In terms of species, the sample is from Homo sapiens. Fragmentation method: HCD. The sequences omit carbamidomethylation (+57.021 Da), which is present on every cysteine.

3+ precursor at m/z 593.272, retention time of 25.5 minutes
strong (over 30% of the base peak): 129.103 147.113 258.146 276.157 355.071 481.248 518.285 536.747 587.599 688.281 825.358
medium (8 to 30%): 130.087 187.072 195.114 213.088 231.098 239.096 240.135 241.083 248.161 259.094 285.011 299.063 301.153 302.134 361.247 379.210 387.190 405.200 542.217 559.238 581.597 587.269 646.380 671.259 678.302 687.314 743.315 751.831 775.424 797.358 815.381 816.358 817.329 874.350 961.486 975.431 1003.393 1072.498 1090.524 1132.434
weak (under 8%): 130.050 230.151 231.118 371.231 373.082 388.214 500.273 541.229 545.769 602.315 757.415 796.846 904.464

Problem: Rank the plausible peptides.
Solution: {"KGDEEEEGEEKLEEK": "fairly high, 90%"}

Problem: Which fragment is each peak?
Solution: 129.10 is y_1-H2O; 130.09 is y_1-NH3; 147.11 is y_1; 187.07 is int. EG; 231.10 is int. EE-CO; 241.08 is int. EE-H2O; 258.15 is y_2-H2O; 259.09 is int. EE; 276.16 is y_2; 301.15 is b_3; 371.23 is int. EKL; 379.21 is y_6-H2O 2+; 387.19 is y_3-H2O; 388.21 is y_6 2+; 405.20 is y_3; 481.25 is y_8 2+; 500.27 is y_4-H2O; 518.29 is y_4; 541.23 is b_5-H2O; 542.22 is b_5-NH3; 545.77 is y_9 2+; 559.24 is b_5; 587.27 is precursor-H2O 3+; 587.60 is precursor-NH3 3+; 646.38 is y_5; 671.26 is b_6-NH3; 678.30 is b_12-H2O 2+; 687.31 is b_12 2+; 688.28 is b_6; 743.32 is b_13-NH3 2+; 751.83 is b_13 2+; 757.42 is y_6-H2O; 775.42 is y_6; 796.85 is y_13 2+; 816.36 is b_14 2+; 817.33 is b_7; 825.36 is y_14 2+; 874.35 is b_8; 904.46 is y_7; 961.49 is y_8; 1003.39 is b_9; 1090.52 is y_9; 1132.43 is b_10

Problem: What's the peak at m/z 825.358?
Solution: You are looking at y_14 2+ at m/z 825.358, which corresponds to the last 14 residues (GDEEEEGEEKLEEK), charge 2+.

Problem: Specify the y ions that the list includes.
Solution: y1, y2, y3, y4, y5, y6, y7, y8, y9, y13 and y14.